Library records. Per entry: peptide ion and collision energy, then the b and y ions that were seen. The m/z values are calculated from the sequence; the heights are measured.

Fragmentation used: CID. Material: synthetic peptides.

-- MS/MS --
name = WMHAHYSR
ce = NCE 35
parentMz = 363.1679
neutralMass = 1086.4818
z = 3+
m/z  I  ion
131.58  10.00  y2²⁺
175.12  33.01  y1
213.11  6.00  y3²⁺
228.10  3.00  b3²⁺
262.15  10.00  y2
263.62  3.00  b4²⁺
281.64  5.00  y4²⁺
317.16  17.00  y5²⁺
318.13  12.00  b2
332.14  16.00  b5²⁺
385.69  91.99  y6²⁺
413.68  5.00  b6²⁺
425.21  29.00  y3
451.21  100.00  y7²⁺
455.19  5.00  b3
457.19  31.01  b7²⁺
526.22  1.00  b4
562.27  3.00  y4
633.31  3.00  y5

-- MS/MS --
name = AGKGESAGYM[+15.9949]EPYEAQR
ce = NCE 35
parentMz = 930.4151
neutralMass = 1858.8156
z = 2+
m/z  I  ion
303.18  3.00  y2
314.18  3.00  b4
374.21  20.00  y3
411.19  1.00  b9²⁺
443.22  11.00  b5
503.26  15.00  y4
530.26  12.00  b6
601.29  20.00  b7
658.32  6.00  b8
665.79  1.00  y11²⁺
666.32  4.00  y5
709.31  2.00  y12²⁺
763.37  100.00  y6
779.33  2.00  b15²⁺
802.34  8.00  y14²⁺
821.38  25.00  b9
843.36  2.00  b16²⁺
866.39  39.99  y15²⁺
892.42  31.01  y7
894.90  12.00  y16²⁺
968.41  9.00  b10
1039.45  27.00  y8
1097.46  28.00  b11
1194.51  1.00  b12
1202.51  11.00  y9
1259.54  54.00  y10
1330.57  22.00  y11
1357.57  3.00  b13
1417.61  24.00  y12
1486.62  11.00  b14
1546.65  5.00  y13
1557.65  6.00  b15
1603.67  15.00  y14
1685.71  5.00  b16

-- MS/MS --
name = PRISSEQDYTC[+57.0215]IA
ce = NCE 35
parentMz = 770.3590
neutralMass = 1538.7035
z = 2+
m/z  I  ion
254.16  3.00  b2
363.17  5.00  y3
367.25  2.00  b3
454.28  6.00  b4
457.22  2.00  b8²⁺
464.22  7.00  y4
538.75  3.00  b9²⁺
541.31  3.00  b5
589.28  10.00  b10²⁺
627.28  10.00  y5
669.29  81.01  b11²⁺
670.35  21.00  b6
721.83  1.00  y12²⁺
725.84  100.00  b12²⁺
742.31  5.00  y6
798.41  23.00  b7
870.37  5.00  y7
913.44  36.01  b8
1076.50  41.99  b9
1086.44  2.00  y9
1173.47  2.00  y10
1177.55  25.00  b10
1286.56  1.00  y11
1337.58  9.00  b11

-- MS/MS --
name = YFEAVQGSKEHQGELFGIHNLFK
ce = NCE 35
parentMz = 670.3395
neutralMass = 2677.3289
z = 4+
m/z  I  ion
276.83  1.00  y7³⁺
294.18  1.00  y2
311.14  9.00  b2
329.69  4.00  y5²⁺
407.27  1.00  y3
414.74  4.00  y7²⁺
440.18  4.00  b3
488.27  4.00  y8²⁺
511.22  5.00  b4
513.94  3.00  y13³⁺
521.31  5.00  y4
530.91  1.00  b14³⁺
544.82  3.00  y9²⁺
556.95  3.00  y14³⁺
568.61  2.00  b15³⁺
599.65  3.00  y15³⁺
609.34  3.00  y10²⁺
610.29  4.00  b5
617.63  4.00  b16³⁺
628.66  5.00  y16³⁺
636.64  3.00  b17³⁺
637.85  6.00  y11²⁺
638.80  11.00  b11²⁺
647.67  22.00  y17³⁺
658.37  14.00  y5
690.36  10.00  y18³⁺
701.88  5.00  y12²⁺
702.83  4.00  b12²⁺
720.02  4.00  b19³⁺
723.38  16.00  y19³⁺
738.35  3.00  b6
747.06  45.00  y20³⁺
758.03  7.00  b20³⁺
770.41  4.00  y13²⁺
771.45  4.00  y6
790.07  100.00  y21³⁺
795.37  10.00  b7
828.47  11.00  y7
834.93  2.00  y14²⁺
844.75  5.00  b22³⁺
852.40  4.00  b15²⁺
882.40  1.00  b8
898.98  2.00  y15²⁺
925.94  3.00  b16²⁺
942.49  2.00  y16²⁺
954.45  7.00  b17²⁺
971.00  8.00  y17²⁺
975.54  5.00  y8
1010.99  4.00  b18²⁺
1088.63  2.00  y9
1274.69  1.00  y11

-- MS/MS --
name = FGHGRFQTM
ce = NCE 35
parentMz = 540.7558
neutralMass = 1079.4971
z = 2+
m/z  I  ion
251.11  5.00  y2
342.16  8.00  b3
399.18  1.00  b4
415.71  11.00  b7²⁺
438.71  100.00  y7²⁺
466.23  30.00  b8²⁺
467.22  11.00  y8²⁺
555.28  3.00  b5
682.33  2.00  y5
702.35  2.00  b6
739.36  22.00  y6
830.41  9.00  b7
876.41  1.00  y7

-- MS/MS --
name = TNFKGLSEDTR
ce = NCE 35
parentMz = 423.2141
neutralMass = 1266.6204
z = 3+
m/z  I  ion
175.12  5.00  y1
216.10  2.00  b2
246.13  2.00  b4²⁺
260.62  9.00  y4²⁺
274.64  13.00  b5²⁺
276.17  30.00  y2
304.14  100.00  y5²⁺
331.19  37.01  b6²⁺
360.68  18.01  y6²⁺
363.17  1.00  b3
374.70  48.00  b7²⁺
389.19  4.00  y7²⁺
391.19  58.98  y3
439.22  21.00  b8²⁺
453.24  1.00  y8²⁺
491.26  9.00  b4
496.74  16.00  b9²⁺
520.24  48.00  y4
547.26  3.00  b10²⁺
548.28  54.00  b5
583.79  2.00  y10²⁺
607.27  74.02  y5
661.37  68.02  b6
720.35  5.00  y6
748.40  7.00  b7

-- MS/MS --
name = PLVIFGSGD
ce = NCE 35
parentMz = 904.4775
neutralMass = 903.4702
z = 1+
m/z  I  ion
278.10  2.00  y3
310.21  29.00  b3
335.12  5.00  y4
423.30  43.99  b4
482.19  46.00  y5
570.36  100.00  b5
595.27  60.99  y6
627.39  48.00  b6
694.34  18.01  y7
714.42  68.99  b7
771.44  52.98  b8
807.42  6.00  y8

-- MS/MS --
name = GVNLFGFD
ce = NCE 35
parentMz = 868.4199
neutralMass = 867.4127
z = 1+
m/z  I  ion
271.14  2.00  b3
384.22  7.00  b4
485.20  12.00  y4
531.29  35.01  b5
588.31  17.00  b6
598.29  9.00  y5
712.33  15.00  y6
735.38  100.00  b7
811.40  1.00  y7

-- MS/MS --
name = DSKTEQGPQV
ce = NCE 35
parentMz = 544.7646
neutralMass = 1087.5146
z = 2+
m/z  I  ion
203.07  3.00  b2
246.14  4.00  y2
331.16  8.00  b3
343.20  12.00  y3
373.67  4.00  b7²⁺
400.22  46.00  y4
422.20  4.00  b8²⁺
432.21  6.00  b4
443.74  7.00  y8²⁺
486.23  100.00  b9²⁺
487.25  50.00  y9²⁺
528.28  23.00  y5
561.25  15.00  b5
657.32  6.00  y6
689.31  58.01  b6
746.33  13.00  b7
758.37  29.00  y7
843.38  9.00  b8
886.46  9.00  y8
971.44  9.00  b9

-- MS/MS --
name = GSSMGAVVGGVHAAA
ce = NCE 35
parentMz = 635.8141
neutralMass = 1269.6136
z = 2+
m/z  I  ion
363.13  5.00  b4
369.19  10.00  y4
420.15  2.00  b5
454.75  4.00  y11²⁺
468.26  3.00  y5
491.19  9.00  b6
520.25  11.00  b12²⁺
525.28  15.00  y6
555.77  18.01  b13²⁺
563.79  6.00  y13²⁺
582.30  100.00  y7
590.26  24.00  b7
591.29  71.00  b14²⁺
607.30  6.00  y14²⁺
681.37  68.99  y8
689.33  26.00  b8
746.35  8.00  b9
780.44  38.99  y9
803.37  3.00  b10
851.47  9.00  y10
902.44  9.00  b11
908.49  21.00  y11
1039.54  3.00  y12

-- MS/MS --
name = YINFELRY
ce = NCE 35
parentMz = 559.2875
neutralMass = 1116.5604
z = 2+
m/z  I  ion
182.08  5.00  y1
277.15  26.00  b2
338.18  8.00  y2
391.20  14.00  b3
421.21  4.00  y6²⁺
451.27  14.00  y3
468.75  20.00  b7²⁺
477.76  1.00  y7²⁺
538.27  6.00  b4
580.31  20.00  y4
667.31  5.00  b5
727.38  22.00  y5
780.39  3.00  b6
841.42  100.00  y6
936.49  14.00  b7
954.50  2.00  y7

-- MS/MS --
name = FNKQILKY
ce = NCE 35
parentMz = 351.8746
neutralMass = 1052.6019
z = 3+
m/z  I  ion
182.08  25.76  y1
195.61  3.03  b3²⁺
212.13  7.58  y3²⁺
259.64  7.58  b4²⁺
262.12  13.63  b2
268.68  10.61  y4²⁺
310.18  16.67  y2
316.18  13.63  b5²⁺
332.71  4.55  y5²⁺
372.72  4.55  b6²⁺
390.21  15.16  b3
396.75  39.39  y6²⁺
423.26  89.39  y3
436.77  21.22  b7²⁺
453.77  100.00  y7²⁺
518.27  21.22  b4
536.34  22.73  y4
631.36  3.03  b5
744.44  1.52  b6